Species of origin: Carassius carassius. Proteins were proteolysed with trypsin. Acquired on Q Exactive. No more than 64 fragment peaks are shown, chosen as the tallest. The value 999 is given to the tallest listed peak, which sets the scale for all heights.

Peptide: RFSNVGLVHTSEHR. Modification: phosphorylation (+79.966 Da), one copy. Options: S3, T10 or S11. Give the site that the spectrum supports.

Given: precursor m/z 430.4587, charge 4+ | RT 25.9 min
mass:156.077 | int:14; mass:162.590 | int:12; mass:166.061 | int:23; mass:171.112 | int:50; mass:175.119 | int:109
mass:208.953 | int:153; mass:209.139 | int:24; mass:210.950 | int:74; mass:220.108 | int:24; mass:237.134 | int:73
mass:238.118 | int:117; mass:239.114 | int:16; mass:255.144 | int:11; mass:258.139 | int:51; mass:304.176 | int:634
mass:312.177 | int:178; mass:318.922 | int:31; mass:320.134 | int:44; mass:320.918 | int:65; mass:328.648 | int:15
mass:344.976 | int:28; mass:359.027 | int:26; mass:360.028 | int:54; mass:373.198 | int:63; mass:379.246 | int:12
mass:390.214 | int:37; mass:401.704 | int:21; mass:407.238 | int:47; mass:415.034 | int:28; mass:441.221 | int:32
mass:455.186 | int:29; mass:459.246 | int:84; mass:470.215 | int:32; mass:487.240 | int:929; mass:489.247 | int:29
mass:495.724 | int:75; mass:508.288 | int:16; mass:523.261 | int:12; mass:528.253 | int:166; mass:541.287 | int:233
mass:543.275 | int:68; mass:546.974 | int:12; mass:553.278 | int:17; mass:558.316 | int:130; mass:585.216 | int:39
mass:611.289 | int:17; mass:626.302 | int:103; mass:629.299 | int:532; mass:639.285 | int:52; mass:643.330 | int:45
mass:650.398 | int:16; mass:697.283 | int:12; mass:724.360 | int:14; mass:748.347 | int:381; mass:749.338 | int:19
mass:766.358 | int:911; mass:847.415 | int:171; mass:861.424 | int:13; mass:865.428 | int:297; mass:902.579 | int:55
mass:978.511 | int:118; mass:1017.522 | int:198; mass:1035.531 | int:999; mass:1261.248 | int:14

Modification site S3, peptide RFS(ph)NVGLVHTSEHR. Agreement with y5 at 629.299, y6 at 766.358 and y9 at 1035.531 is found for S3 but not for T10. Ion evidence (y5 at 629.299, y6 at 766.358 and y9 at 1035.531) fits S3, not S11.

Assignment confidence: 99%
Assignments: 1035.531 is y9, 487.240 is b4-H3PO4, 766.358 is y6, 304.176 is b2, 629.299 is y5, 748.347 is y6-H2O, 865.428 is y7, 1017.522 is y9-H2O, 312.177 is y2, 847.415 is y7-H2O, 528.253 is y4, 978.511 is y8, 175.119 is y1, 237.134 is int(VH), 373.198 is b3-H3PO4, 171.112 is int(GL), 407.238 is int(GLVH), 643.330 is b6-H3PO4, 585.216 is b4, 441.221 is y3, 455.186 is int(HTSE), 209.139 is int(VH-CO), 749.338 is y6-NH3, 611.289 is y5-H2O, 239.114 is int(HT)